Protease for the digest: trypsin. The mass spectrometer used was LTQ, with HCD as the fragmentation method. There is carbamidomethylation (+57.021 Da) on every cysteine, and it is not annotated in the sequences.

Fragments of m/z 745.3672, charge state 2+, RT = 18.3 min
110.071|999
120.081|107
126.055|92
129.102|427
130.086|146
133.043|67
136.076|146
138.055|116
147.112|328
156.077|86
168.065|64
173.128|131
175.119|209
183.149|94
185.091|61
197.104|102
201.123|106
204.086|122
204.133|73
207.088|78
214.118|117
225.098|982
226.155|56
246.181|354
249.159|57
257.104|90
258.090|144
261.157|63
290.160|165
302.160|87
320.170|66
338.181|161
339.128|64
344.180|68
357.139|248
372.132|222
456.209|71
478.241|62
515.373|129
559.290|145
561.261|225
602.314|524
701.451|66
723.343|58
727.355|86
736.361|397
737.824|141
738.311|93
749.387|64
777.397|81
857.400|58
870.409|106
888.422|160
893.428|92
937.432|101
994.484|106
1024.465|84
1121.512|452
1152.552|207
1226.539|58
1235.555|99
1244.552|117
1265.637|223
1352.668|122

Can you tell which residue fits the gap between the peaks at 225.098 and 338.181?
The spacing comes out at 113.083. That corresponds to leucine or isoleucine (L/I), residue mass 113.084.

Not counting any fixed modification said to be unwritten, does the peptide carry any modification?
No, none to report.

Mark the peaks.
| m/z | ion |
|---|---|
| 147.112 | y1 +K |
| 246.181 | y2 +V |
| 602.314 | y6 |
| 749.387 | y7 +F |
| 893.428 | y9 +GS |
| 994.484 | y10 +T |
| 1152.552 | y12 +GT |
| 1265.637 | y13 +I |
| 1352.668 | y14 +S |
| 225.098 | b2 +HS |
| 338.181 | b3 +I |
| 888.422 | b9 |
| 1244.552 | b13 |
| 129.102 | y1-18 |
| 130.086 | y1-17 |
| 344.180 | y3-17 |
| 207.088 | b2-18 |
| 320.170 | b3-18 |
| 478.241 | b5-18 |
| 723.343 | b8-18 |
| 870.409 | b9-18 |
| 1226.539 | b13-18 |
| 197.104 | a2 |
| 736.361 | prec-18^2 |
| 173.128 | int SI-28 |
| 201.123 | int SI |
| 357.139 | int PGSD |
| 456.209 | int PGSDV |
| 110.071 | immonium H |
| 120.081 | immonium F |

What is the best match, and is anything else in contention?
HSIGTTGSFPGSDVK [almost certain]

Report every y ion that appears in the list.
y1, y2, y6, y7, y9, y10, y12, y13 and y14.

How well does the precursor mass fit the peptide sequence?
Using the theoretical m/z of 745.3677, one obtains an error of -0.7 ppm.

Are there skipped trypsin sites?
None.

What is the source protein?
N-terminal acetyltransferase A complex auxiliary subunit NAA15 (NAA15, Q8VZM1), residues 359 to 373; number of other genes with the same peptide: 2.